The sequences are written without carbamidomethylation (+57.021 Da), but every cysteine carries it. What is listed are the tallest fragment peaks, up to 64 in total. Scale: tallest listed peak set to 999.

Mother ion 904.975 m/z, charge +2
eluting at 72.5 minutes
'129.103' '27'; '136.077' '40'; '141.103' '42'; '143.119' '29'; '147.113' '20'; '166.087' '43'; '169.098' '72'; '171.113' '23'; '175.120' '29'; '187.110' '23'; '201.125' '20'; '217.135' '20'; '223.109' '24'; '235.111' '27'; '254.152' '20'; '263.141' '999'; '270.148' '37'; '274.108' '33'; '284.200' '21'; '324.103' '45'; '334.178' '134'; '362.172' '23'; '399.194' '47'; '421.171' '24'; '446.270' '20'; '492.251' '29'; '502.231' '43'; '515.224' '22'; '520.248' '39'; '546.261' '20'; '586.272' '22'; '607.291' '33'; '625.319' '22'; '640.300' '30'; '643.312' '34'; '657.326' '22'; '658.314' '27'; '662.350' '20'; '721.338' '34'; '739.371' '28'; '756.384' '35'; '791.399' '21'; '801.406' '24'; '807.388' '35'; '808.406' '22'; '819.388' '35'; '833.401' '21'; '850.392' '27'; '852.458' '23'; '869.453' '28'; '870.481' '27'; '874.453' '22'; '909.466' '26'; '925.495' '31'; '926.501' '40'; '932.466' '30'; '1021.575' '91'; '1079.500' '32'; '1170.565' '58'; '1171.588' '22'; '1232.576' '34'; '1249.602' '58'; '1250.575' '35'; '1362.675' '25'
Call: YCIGLNETQLGIIAPF
How sure: confident, 99%
Runners-up: -
Backbone bonds with an ion: 10 of 15 | Neutral mass: 1807.935 Da | Termini: one end was not made by the enzyme | Order taken from the database: Y1-C2, I3-L5, T8-Q9, L10-G11
Fragment annotation:
imm(Y): 136.077
int. AP-CO: 141.103
int. IG-CO: 143.119
y1: 166.087
int. AP: 169.098
int. IG: 171.113
y2: 263.141
int. IGL: 284.200
b2: 324.103
y3: 334.178
b5: 607.291
b6: 721.338
b7: 850.392
b9: 1079.500
b11-NH3: 1232.576
b11: 1249.602
b12: 1362.675

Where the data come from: The specimen is from Homo sapiens. The enzyme used for digestion was trypsin. Spectra were recorded on Q Exactive HF using HCD fragmentation.